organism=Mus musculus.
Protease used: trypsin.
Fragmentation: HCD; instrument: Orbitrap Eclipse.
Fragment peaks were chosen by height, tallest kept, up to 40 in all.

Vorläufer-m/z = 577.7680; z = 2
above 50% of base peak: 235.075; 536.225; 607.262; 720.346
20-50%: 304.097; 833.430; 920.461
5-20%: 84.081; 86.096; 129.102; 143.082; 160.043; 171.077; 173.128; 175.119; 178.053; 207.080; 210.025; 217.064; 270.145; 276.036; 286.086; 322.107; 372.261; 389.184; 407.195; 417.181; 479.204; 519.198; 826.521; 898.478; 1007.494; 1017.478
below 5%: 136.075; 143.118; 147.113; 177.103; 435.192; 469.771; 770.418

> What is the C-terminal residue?
Arginine, symbol R.

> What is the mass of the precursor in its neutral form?
In daltons, 1153.521, from (m/z − 1.00728) × 2.

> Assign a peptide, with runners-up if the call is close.
M[+15.9949]SSILAGGSC[+57.0215]R
How sure: 99%

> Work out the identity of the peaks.
720.346 → y7
607.262 → y6
536.225 → y5
235.075 → b2
920.461 → y9
833.430 → y8
304.097 → b3-H2O
417.181 → b4-H2O
207.080 → a2
322.107 → b3
1007.494 → y10
175.119 → y1
86.096 → L/I immonium
479.204 → y4
171.077 → b2-CH4SO
407.195 → a4
217.064 → b2-H2O
519.198 → y5-NH3
435.192 → b4

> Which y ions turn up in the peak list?
y1, y4, y5, y6, y7, y8, y9 and y10.